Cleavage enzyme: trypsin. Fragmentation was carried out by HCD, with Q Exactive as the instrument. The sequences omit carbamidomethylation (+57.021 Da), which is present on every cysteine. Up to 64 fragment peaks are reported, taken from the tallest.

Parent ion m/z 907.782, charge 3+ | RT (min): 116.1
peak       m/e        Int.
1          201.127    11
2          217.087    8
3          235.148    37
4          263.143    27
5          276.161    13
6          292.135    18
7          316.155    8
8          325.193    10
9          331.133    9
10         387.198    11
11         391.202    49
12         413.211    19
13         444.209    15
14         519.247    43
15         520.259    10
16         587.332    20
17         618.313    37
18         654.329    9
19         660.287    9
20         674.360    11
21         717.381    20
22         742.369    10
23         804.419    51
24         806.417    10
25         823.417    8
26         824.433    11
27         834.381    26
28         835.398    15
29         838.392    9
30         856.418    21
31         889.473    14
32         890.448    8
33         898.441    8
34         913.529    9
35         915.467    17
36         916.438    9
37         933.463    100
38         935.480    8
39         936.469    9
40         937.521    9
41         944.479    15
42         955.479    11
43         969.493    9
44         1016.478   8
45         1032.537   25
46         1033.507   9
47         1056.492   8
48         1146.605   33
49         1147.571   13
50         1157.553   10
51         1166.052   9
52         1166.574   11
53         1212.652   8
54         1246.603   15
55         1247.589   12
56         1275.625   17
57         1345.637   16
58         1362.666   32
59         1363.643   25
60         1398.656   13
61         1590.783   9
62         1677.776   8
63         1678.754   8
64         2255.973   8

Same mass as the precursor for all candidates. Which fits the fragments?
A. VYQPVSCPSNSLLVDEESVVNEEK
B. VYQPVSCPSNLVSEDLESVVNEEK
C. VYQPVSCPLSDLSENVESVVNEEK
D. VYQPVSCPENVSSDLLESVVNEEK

Option C. Looking at matched b and y ions, we get 12 for A, 12 for B, 15 for C and 12 for D.

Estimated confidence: 0.99
Fragment assignments:
276.161,y(2)
519.247,y(4)
618.313,y(5)
717.381,y(6)
804.419,y(7)
933.463,y(8)
1032.537,y(9)
1275.625,y(11)
1362.666,y(12)
1590.783,y(14)
1677.776,y(15)
944.479,y(17)^2
1166.052,y(21)^2
263.143,b(2)
391.202,b(3)
587.332,b(5)
674.360,b(6)
834.381,b(7)
1246.603,b(11)
387.198,y(3)-H2O
915.467,y(8)-H2O
916.438,y(8)-NH3
1345.637,y(12)-NH3
935.480,y(17)-H2O^2
1157.553,y(21)-NH3^2
235.148,a(2)
201.127,int. LS
292.135,int. YQ
316.155,int. LSD
325.193,int. QPV
413.211,int. PLSD